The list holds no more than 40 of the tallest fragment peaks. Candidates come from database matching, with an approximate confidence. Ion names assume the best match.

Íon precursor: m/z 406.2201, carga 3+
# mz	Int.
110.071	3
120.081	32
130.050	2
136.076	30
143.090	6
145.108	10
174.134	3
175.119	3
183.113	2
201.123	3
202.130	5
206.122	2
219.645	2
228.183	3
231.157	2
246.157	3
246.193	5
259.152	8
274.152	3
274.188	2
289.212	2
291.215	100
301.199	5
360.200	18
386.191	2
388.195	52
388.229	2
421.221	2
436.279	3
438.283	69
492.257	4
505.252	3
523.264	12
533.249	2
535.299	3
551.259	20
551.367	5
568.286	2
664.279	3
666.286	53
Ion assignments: 291.215 y1 | 438.283 y2 | 219.645 y2^2 | 551.367 y3 | 202.130 b1 | 259.152 b2 | 388.195 b3 | 551.259 b4 | 666.286 b5 | 274.188 y1-NH3 | 533.249 b4-H2O | 174.134 a1 | 231.157 a2 | 360.200 a3 | 523.264 a4 | 120.081 F immonium | 136.076 Y immonium | 145.108 intact tag
Putative peptide: (+144.10)-GGEYDIFK(+144.10) (almost certain)
Formula: C51[13C]6H85N11[15N]2O16
Theoretical neutral mass: 1215.6379 Da
Intensity explained: 87%
Backbone bonds with an ion: 7 of 7
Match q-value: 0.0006
From protein: Golgi-associated RAB2B interactor protein 3 (Garin3, Q5STT6)
Protein's organism: Mus musculus
Order not shown by the fragments: none

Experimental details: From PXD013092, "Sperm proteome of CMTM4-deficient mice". This sample is of Mus musculus origin. Proteolytic enzyme: trypsin. Mass spectrometer: Q Exactive.